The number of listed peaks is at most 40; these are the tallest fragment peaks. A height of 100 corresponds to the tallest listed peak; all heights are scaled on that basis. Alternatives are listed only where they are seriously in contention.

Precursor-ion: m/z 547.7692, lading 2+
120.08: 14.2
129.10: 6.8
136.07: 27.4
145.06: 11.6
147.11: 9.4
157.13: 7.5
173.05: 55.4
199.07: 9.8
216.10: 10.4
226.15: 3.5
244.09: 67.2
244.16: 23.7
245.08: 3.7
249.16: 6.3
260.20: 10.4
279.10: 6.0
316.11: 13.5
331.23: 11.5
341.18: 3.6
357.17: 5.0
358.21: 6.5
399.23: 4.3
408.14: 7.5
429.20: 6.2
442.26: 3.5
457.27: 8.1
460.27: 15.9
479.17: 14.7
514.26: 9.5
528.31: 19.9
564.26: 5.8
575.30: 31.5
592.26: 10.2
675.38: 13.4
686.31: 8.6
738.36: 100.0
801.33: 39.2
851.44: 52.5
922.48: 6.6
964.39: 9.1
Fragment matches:
147.11 y1
260.20 y2
331.23 y3
460.27 y4
575.30 y5
738.36 y6
851.44 y7
922.48 y8
173.05 b2
244.09 b3
357.17 b4
129.10 y1-H2O
442.26 y4-H2O
145.06 a2
216.10 a3
245.08 int DE
279.10 int YD
316.11 int DEA
408.14 int YDE
429.20 int DEAL
479.17 int YDEA
136.07 imm. Y
Assignment: DGALYDEALK, probability 99%
Modifications: none
Molecular formula: C48H75N11O18
Monoisotopic mass: 1093.5292 Da
Precursor error: -4.8 ppm
Intensity explained: 70%
Neutral mass: 1093.524 Da
Residues whose order the peaks leave open: D1-G2

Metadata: The proteins were cleaved with trypsin. These are HCD spectra acquired on Orbitrap Fusion Lumos.